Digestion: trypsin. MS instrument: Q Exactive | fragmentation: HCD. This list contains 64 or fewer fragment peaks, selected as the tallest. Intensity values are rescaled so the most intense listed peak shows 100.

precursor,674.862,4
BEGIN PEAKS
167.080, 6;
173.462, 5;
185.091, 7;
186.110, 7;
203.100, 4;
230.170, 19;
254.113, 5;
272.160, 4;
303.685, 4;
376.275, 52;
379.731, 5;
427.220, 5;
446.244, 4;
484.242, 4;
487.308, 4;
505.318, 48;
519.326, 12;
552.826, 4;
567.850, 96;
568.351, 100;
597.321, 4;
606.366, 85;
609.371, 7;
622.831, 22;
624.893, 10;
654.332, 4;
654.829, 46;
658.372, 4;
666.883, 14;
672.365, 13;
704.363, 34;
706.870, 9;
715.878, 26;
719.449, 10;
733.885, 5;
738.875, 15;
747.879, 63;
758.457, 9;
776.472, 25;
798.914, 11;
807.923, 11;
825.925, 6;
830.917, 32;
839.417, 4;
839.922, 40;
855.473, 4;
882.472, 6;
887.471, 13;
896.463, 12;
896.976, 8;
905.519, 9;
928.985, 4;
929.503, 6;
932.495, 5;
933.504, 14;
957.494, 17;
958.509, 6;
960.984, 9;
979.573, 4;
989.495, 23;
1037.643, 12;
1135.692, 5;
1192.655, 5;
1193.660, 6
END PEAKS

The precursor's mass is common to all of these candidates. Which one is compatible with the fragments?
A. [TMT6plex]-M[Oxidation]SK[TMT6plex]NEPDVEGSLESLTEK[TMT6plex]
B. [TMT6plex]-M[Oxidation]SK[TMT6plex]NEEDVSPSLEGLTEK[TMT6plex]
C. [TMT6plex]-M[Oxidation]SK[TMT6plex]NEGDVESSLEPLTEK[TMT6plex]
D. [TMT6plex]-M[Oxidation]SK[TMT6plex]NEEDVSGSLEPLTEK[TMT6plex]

B ([TMT6plex]-M[Oxidation]SK[TMT6plex]NEEDVSPSLEGLTEK[TMT6plex]). Ion matches (b and y): 7 for A, 15 for B, 6 for C and 10 for D.

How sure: high
Explained peaks:
167.080,int(SP-H2O)
185.091,int(SP)
230.170,tag ion
272.160,int(GLT)
303.685,y3++
376.275,y1
379.731,y5-H2O++
427.220,int(PSLE)
484.242,int(PSLEG)
487.308,y2-H2O
505.318,y2
597.321,b6++
606.366,y3
654.829,b7++
704.363,b8++
719.449,y4
738.875,b9-H2O++
747.879,b9++
758.457,y5-H2O
776.472,y5
807.923,y13-H2O++
830.917,b11-H2O++
839.922,b11++
896.463,b12++
905.519,y6
960.984,b13++
989.495,b14++